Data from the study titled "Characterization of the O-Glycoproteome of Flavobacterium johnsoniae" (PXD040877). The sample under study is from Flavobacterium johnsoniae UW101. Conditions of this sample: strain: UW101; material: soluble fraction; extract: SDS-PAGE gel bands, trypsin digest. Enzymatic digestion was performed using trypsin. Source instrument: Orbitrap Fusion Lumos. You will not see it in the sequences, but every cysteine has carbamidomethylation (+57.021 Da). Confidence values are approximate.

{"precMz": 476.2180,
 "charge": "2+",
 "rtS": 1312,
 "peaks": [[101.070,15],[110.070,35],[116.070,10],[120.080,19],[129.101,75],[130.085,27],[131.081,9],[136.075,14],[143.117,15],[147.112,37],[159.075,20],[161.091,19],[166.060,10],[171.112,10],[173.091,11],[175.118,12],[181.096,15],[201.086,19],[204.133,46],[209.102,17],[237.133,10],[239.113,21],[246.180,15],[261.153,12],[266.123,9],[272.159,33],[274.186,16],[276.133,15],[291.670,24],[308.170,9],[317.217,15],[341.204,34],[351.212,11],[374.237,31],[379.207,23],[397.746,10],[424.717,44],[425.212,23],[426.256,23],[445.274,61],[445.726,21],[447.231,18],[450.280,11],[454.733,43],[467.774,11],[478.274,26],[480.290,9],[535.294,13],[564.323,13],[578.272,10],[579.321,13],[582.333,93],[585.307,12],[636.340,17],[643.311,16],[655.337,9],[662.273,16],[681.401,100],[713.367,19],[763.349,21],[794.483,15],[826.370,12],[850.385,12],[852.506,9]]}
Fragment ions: 147.112 -> y1+ +K, 261.153 -> y2+ +N, 447.231 -> y3+ +W, 578.272 -> y4+ +M, 763.349 -> y6+ +GQ, 850.385 -> y7+ +S, 129.101 -> y1-H2O+, 130.085 -> y1-NH3+, 161.091 -> a2+, 101.070 -> Q immonium
Suggested sequence: TSGQMWNK (confidence 90%)
Modifications: none
Molecular formula: C40H62N12O13S
Intensity explained: 17%
From protein: Isocitrate dehydrogenase [NADP] (Fjoh_2181, A5FHV4)
Position in protein: 358-365
Taxon: Flavobacterium johnsoniae
Residues whose order the peaks leave open: G3-Q4
Probable second peptide in the scan: TGIVHAGIGK, charge 2, m/z 476.78; its peaks: 159.075 -> b2+, 204.133 -> y2+, 272.159 -> b3+, 317.217 -> y3+, 374.237 -> y4+, 445.274 -> y5+, 579.321 -> b6+, 582.333 -> y6+, 636.340 -> b7+, 681.401 -> y7+, 794.483 -> y8+